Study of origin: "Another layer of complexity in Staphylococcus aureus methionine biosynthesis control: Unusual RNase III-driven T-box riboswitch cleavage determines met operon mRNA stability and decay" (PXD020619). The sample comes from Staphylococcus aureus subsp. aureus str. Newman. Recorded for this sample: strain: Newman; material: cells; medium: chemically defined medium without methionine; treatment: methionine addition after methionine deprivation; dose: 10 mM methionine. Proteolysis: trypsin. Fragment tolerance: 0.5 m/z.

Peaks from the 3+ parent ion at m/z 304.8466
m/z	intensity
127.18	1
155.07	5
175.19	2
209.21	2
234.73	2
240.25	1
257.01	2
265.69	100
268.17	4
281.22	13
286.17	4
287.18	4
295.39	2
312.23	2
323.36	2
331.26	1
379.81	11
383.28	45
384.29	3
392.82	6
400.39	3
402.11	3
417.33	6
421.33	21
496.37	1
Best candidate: [Delta:H(2)C(2)]-AGIDINRK
Posterior probability: 0.85
Other candidates: anything else, 0.15
Calculated mass: 911.5189 Da | Precursor error: -1.0 ppm | Matched intensity: 72% | Cleavages seen: 4 of 7 | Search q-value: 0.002 | Taxon: Staphylococcus aureus | Measured neutral mass: 911.518 Da | Order taken from the database: A1-G2, N6-K8
Ion assignments:
155.07	b2
265.69	y4^2
268.17	b3
323.36	y5^2
379.81	y6^2
383.28	b4
384.29	b4 isotope
417.33	y3
496.37	b5